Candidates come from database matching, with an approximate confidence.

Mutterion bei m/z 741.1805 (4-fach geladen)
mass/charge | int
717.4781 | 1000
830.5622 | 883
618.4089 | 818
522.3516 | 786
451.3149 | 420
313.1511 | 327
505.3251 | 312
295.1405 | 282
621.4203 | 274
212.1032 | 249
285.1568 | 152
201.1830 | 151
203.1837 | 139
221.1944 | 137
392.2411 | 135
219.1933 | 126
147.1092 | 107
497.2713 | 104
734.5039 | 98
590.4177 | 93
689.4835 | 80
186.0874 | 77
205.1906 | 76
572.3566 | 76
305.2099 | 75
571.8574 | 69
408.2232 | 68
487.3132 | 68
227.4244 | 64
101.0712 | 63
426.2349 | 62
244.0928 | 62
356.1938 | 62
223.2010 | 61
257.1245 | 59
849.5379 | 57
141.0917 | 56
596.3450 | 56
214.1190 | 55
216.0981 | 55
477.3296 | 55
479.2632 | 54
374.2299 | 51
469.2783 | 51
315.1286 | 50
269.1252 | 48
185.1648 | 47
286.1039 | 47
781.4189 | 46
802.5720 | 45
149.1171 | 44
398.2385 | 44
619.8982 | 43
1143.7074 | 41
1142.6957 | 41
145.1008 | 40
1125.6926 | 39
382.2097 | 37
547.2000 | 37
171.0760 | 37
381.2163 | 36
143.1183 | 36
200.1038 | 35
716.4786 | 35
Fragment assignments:
- imm(Q), 101.0712
- internal NA, 186.0874
- internal AQ, 200.1038
- internal PN, 212.1032
- internal VN, 214.1190
- internal NT, 216.0981
- internal QD, 244.0928
- internal NAA, 257.1245
- internal PNT-H2O, 295.1405
- intact tag, 305.2099
- internal PNT, 313.1511
- internal AQD, 315.1286
- b1, 392.2411
- internal LAVN, 398.2385
- internal IPNT, 426.2349
- y1, 451.3149
- a2, 477.3296
- b2-H2O, 487.3132
- internal PNTLA, 497.2713
- b2, 505.3251
- y2, 522.3516
- a3, 590.4177
- b3, 618.4089
- y3, 621.4203
- a4, 689.4835
- b4, 717.4781
- y4, 734.5039
- b5, 830.5622
- b8, 1142.6957
- b8 M+1, 1143.7074
Candidate: [+304.2054]-SLLVIPNTLAVNAAQDSTDLVAK[+304.2054] (prob. 0.99)
Elemental formula: C117[13C]14H225N33[15N]2O41; Theoretical neutral mass: 2960.7008 Da; Precursor error: -2.7 ppm; Matched intensity: 75%; Cleavages seen: 10 of 22; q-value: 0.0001; Order not fixed by the main ion series: P6-T8, L9-D19

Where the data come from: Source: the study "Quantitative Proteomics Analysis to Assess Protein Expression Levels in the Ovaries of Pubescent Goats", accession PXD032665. Organism: Capra hircus. Recorded for this sample: strain: Anhui white goat; material: ovary; itraq mix: prepubertal and pubertal ovaries. Cleavage enzyme: trypsin. For these measurements the instrument was Q Exactive HF.